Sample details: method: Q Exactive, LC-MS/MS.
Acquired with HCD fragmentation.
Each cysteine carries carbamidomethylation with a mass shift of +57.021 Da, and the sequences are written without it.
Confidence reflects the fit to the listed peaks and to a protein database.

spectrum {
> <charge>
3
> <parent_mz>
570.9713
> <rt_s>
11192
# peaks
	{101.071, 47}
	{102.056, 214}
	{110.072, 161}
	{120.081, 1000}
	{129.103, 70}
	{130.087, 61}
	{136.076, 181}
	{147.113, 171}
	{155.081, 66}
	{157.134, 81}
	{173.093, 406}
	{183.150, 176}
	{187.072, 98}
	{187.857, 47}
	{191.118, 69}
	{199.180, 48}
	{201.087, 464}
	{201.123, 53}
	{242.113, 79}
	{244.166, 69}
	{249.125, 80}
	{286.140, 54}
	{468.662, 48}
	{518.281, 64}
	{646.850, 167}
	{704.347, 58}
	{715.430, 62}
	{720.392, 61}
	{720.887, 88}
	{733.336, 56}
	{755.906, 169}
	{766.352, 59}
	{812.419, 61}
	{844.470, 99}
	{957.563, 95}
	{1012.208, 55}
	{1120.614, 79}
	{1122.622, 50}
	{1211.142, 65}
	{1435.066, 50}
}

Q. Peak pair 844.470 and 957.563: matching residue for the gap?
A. The interval measures 113.093 and matches leucine or isoleucine (L/I), residue mass 113.084.

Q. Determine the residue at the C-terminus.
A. Lysine (K)

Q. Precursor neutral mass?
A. 1709.892 Da, obtained as 3 × (m/z − 1.00728).

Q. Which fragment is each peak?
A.
- imm. F, 120.081
- b2, 201.087
- a2, 173.093
- imm. E, 102.056
- imm. Y, 136.076
- y1, 147.113
- y13++, 755.906
- y11++, 646.850
- y7, 844.470
- y8, 957.563
- y12++ isotope, 720.887
- internal FT, 249.125
- y9, 1120.614
- y1-H2O, 129.103
- y2, 244.166
- y6, 715.430
- y12++, 720.392
- y1-NH3, 130.087

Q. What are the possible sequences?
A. AEAFTAYLEAMRLPK
Conf.: 0.99
Other candidates: none found